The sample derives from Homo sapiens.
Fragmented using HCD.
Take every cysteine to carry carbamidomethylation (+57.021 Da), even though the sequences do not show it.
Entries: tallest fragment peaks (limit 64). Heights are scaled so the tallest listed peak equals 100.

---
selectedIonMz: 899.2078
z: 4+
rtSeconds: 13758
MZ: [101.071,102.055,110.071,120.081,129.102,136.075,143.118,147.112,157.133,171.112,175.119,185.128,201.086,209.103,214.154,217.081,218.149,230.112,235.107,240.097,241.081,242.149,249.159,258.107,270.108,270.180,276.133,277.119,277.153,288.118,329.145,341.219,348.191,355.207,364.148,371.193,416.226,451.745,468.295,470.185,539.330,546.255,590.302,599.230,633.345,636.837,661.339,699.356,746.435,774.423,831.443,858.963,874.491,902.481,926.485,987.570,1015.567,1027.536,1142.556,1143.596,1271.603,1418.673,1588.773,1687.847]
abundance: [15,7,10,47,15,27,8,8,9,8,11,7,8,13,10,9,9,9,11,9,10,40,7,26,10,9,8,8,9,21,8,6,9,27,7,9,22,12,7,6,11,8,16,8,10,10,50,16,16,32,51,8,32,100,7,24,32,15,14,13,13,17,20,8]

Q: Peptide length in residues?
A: Peptide length = 33 residues.

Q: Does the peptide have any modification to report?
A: No.

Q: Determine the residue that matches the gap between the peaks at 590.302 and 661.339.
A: Gap 71.037: alanine (A), residue mass 71.037.

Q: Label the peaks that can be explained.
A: y1 +K = 147.112 | y2 +A = 218.149 | y3 +H = 355.207 | y4 +I = 468.295 | y5 +A = 539.330 | y6 +C = 699.356 | y8 +NL = 926.485 | y9 +T = 1027.536 | y10 +D = 1142.556 | y11 +E = 1271.603 | y12 +F = 1418.673 | y14 +GL = 1588.773 | y15 +V = 1687.847 | b5 = 590.302 | b6 +A = 661.339 | b7 +I = 774.423 | b8 +G = 831.443 | b8++ = 416.226 | b9 +A = 902.481 | b9++ = 451.745 | b10 +L = 1015.567 | b12++ +QE = 636.837 | y1-H2O = 129.102 | a6 = 633.345 | a9 = 874.491 | a10 = 987.570 | internal IG-CO = 143.118 | internal AI-CO = 157.133 | internal IG = 171.112 | internal AI = 185.128 | internal EA = 201.086 | internal HA = 209.103 | internal LQ-CO = 214.154 | internal SE = 217.081 | internal SAA = 230.112 | internal AY = 235.107 | internal QE-H2O = 240.097 | internal LQ = 242.149 | internal YL-CO = 249.159 | internal QE = 258.107 | internal EAS-H2O = 270.108 | internal LVG = 270.180 | internal FQ = 276.133 | internal FE = 277.119 | internal YL = 277.153 | internal EAS = 288.118 | internal QEA = 329.145 | internal AYL = 348.191 | internal EAY = 364.148 | internal LQE = 371.193 | immonium Q = 101.071 | immonium E = 102.055 | immonium H = 110.071 | immonium F = 120.081 | immonium Y = 136.075

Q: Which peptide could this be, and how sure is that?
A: {"RFQSAAIGALQEASEAYLVGLFEDTNLCAIHAK": "confident"}

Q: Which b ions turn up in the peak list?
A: b5, b6, b7, b8, b9, b10 and b12.